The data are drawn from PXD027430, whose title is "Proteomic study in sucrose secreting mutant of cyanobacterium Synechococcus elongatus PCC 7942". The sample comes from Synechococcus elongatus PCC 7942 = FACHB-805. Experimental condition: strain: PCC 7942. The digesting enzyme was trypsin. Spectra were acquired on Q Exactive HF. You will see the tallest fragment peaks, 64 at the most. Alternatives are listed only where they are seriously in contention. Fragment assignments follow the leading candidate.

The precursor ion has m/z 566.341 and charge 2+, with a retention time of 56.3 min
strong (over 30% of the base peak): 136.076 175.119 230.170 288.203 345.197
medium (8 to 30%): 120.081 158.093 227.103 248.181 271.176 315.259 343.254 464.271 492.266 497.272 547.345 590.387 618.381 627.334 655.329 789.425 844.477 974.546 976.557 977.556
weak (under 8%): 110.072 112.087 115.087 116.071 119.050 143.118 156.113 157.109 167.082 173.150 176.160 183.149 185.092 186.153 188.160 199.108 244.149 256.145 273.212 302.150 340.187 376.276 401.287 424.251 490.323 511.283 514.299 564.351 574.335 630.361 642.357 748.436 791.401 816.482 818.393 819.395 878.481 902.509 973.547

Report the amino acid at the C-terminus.
Residue: arginine (R).

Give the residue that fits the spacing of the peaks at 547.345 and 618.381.
Here the gap is 71.036, a match for alanine (A) with its residue mass of 71.037.

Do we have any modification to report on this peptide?
Yes. Reportable: a TMT 6/10/11-plex tag on the N-terminus.

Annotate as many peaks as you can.
112.087 imm R-NH3, 120.081 imm F, 157.109 y1-H2O+, 158.093 y1-NH3+, 175.119 y1+, 230.170 cleaved tag, 271.176 y2-NH3+, 288.203 y2+, 315.259 a1+, 340.187 int PEL, 343.254 b1+, 490.323 b2+, 497.272 y4-NH3+, 514.299 y4+, 547.345 b3+, 590.387 a4+, 618.381 b4+, 642.357 y6+, 789.425 y7+, 816.482 a6+, 844.477 b6+

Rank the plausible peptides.
[TMT6plex]-IFGAPELR - secure, 99%

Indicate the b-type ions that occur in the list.
b1, b2, b3, b4 and b6.

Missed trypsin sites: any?
The peptide contains none.

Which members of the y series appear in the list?
y1, y2, y4, y6 and y7.

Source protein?
33 kDa chaperonin (hslO, Q31QS8), residues 252 to 259.